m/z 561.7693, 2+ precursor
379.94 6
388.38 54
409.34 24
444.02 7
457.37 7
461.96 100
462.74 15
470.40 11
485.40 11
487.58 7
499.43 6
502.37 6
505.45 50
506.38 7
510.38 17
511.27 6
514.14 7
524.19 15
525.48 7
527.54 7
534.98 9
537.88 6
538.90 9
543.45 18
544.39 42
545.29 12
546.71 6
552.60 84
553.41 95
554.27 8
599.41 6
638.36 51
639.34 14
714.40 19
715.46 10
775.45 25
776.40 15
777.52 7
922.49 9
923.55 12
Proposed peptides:
  LSFHNDSFR 0.99
Error: -1.2 ppm
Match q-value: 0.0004
Protein's organism: Mus musculus
Residues the ladder does not order: S7-R9
Interpreted peaks:
y6 2+	388.38
y3	409.34
a4	457.37
y7 2+	461.96
b4	485.40
y8 2+	505.45
y4	524.19
prec-H2O 2+	552.60
b5	599.41
y5	638.36
y5 isotope	639.34
b6	714.40
b6 isotope	715.46
y6	775.45
y6 isotope	776.40
y7	922.49

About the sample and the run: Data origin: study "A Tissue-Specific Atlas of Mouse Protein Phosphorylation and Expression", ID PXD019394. The sample comes from Mus musculus. Sample conditions: run type: fraction series; material: brain; extract: whole proteome, in-gel tryptic digest; fraction: 1. Digestion protease: trypsin. Acquisition: CID on LTQ Orbitrap. Fragment tolerance: 0.5 m/z.